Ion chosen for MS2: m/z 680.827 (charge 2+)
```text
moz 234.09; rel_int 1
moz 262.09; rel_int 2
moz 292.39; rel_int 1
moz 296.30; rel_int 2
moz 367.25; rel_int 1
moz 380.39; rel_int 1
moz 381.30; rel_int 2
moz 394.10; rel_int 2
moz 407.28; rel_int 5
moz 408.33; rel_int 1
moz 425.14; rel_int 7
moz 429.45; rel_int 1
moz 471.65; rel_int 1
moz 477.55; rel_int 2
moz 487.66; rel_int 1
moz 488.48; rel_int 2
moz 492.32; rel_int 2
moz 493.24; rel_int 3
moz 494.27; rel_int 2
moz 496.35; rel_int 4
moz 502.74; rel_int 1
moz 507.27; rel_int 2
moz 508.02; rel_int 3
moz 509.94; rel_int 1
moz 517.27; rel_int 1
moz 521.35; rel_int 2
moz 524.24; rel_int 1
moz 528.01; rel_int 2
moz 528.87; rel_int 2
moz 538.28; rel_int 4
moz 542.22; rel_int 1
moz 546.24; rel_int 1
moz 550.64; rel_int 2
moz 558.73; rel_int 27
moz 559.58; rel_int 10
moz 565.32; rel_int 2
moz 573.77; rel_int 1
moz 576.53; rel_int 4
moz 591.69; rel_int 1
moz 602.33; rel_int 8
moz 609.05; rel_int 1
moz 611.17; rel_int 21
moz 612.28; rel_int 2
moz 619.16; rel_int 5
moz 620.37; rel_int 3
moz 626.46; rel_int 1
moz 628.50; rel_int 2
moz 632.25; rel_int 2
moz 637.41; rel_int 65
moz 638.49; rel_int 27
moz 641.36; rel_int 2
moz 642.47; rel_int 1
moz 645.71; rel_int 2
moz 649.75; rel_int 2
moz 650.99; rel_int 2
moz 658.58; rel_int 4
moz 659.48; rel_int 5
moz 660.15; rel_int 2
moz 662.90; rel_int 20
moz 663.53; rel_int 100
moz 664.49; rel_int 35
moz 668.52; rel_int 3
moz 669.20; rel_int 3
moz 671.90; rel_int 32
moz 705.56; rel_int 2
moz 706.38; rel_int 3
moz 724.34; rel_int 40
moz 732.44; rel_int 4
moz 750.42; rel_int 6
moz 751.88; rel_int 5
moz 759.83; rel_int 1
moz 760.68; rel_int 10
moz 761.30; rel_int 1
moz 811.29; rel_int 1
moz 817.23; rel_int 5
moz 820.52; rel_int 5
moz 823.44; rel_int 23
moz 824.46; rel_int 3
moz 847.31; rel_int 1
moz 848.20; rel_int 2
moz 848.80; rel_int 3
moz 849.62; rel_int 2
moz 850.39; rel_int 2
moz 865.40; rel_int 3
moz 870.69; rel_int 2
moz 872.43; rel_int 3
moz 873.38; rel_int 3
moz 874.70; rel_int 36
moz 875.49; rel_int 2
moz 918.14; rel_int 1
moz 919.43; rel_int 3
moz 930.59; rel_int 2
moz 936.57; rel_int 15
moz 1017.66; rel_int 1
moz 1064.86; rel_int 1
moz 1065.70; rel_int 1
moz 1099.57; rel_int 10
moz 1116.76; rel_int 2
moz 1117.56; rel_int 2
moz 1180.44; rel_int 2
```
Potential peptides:
- C(cam)TYLVLDEADR(+6) (prob. 99%)
PTMs: carbamidomethylation on C1 and a heavy SILAC label on R11
Cleavages seen: 8 of 10
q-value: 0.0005
Taxon: Mus musculus
Residues the ladder does not order: C1-T2, E8-A9
Peaks accounted for: 296.30: y2 | 407.28: b3-H2O | 408.33: b3-H2O iso1 | 425.14: b3 | 496.35: y4 | 538.28: b4 | 611.17: y5 | 612.28: y5 iso1 | 637.41: b5 | 638.49: b5 iso1 | 671.90: precursor-H2O²⁺ | 706.38: y6-H2O | 724.34: y6 | 732.44: b6-H2O | 750.42: b6 | 823.44: y7 | 824.46: y7 iso1 | 865.40: b7 | 919.43: y8-NH3 | 936.57: y8 | 1099.57: y9 | 1180.44: b10

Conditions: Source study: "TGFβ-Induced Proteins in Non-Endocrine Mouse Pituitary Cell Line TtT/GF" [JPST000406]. The sample comes from Mus musculus. Sample conditions: strain: TtT/GF; material: cultured cells; silac mix: vehicle (light) and TGFβ (heavy); fraction: fraction 2. The digestion used trypsin. Instrument for these spectra: LTQ Orbitrap. Low-resolution MS/MS; allow 0.5 m/z on fragment masses.